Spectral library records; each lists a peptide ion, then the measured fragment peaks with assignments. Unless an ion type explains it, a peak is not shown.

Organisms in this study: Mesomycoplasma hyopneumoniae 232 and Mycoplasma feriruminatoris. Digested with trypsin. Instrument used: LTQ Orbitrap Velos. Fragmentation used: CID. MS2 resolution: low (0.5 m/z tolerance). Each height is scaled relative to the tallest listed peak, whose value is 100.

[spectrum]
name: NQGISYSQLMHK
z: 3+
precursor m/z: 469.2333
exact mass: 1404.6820
# m/z,I %,assignment
226.08,5,b2-NH3+
243.11,7,b2+
372.29,3,y6++
415.23,4,y3+
497.44,26,y8++
528.31,5,y4+
529.38,2,y4+ isotope
554.00,9,y9++
582.51,100,y10++
Estimated probability: 0.99

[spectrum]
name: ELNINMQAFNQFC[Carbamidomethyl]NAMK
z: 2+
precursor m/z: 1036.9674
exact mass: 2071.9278
# m/z,I %,assignment
339.06,13,b3-H2O+
357.19,7,b3+
452.24,10,b4-H2O+
463.16,8,y4+
470.22,5,b4+
566.29,6,b5-H2O+
567.20,9,b5-NH3+
623.24,21,y5+
624.27,9,y5+ isotope
697.31,22,b6-H2O+
715.45,8,b6+
770.26,45,y6+
771.29,10,y6+ isotope
802.48,5,y13++
825.46,5,b7-H2O+
826.34,15,b7-NH3+
843.42,8,b7+
858.95,5,y14++
880.41,11,y7-H2O+
881.41,14,y7-NH3+
896.39,30,b8-H2O+
897.47,19,b8-H2O+ isotope
898.36,37,y7+
899.35,11,y7+ isotope
914.41,8,b8+
916.10,7,y15++
995.39,22,y8-NH3+
996.54,11,y8-NH3+ isotope
1012.47,14,y8+
1061.54,5,b9+
1142.45,10,y9-NH3+
1159.47,83,y9+
1160.55,43,y9+ isotope
1213.57,12,y10-NH3+
1214.60,7,y10-NH3+ isotope
1230.56,100,y10+
1231.53,54,y10+ isotope
1285.66,7,b11-H2O+
1303.65,7,b11+
1304.67,5,b11+ isotope
1358.66,55,y11+
1359.67,30,y11+ isotope
1433.66,8,b12-NH3+
1489.73,25,y12+
1490.74,14,y12+ isotope
1603.68,33,y13+
1604.68,25,y13+ isotope
Estimated probability: 0.99

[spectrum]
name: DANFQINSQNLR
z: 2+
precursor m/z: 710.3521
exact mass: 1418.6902
# m/z,I %,assignment
288.19,4,y2+
301.11,12,b3+
402.25,16,y3+
403.13,6,y3+ isotope
420.16,9,a4+
448.19,20,b4+
449.19,4,b4+ isotope
486.90,3,y8++
530.36,14,y4+
531.45,4,y4+ isotope
558.30,4,b5-H2O+
559.34,16,b5-NH3+
576.27,13,b5+
577.31,4,b5+ isotope
617.43,43,y5+
618.47,8,y5+ isotope
671.50,7,b6-H2O+
672.36,37,b6-NH3+
673.35,8,b6-NH3+ isotope
714.39,9,y6-NH3+
715.40,3,y6-NH3+ isotope
731.43,100,y6+
732.45,24,y6+ isotope
786.39,5,b7-NH3+
803.44,6,b7+
826.56,4,y7-H2O+
827.49,12,y7-NH3+
828.50,5,y7-NH3+ isotope
844.53,73,y7+
845.50,21,y7+ isotope
873.51,4,b8-NH3+
890.46,3,b8+
955.58,8,y8-NH3+
956.52,3,y8-NH3+ isotope
972.59,43,y8+
973.54,16,y8+ isotope
1001.50,3,b9-NH3+
1018.52,5,b9+
1102.69,3,y9-NH3+
1119.63,13,y9+
1120.60,8,y9+ isotope
1228.56,3,b11-NH3+
1245.70,6,b11+
1246.56,3,b11+ isotope
Estimated probability: 0.99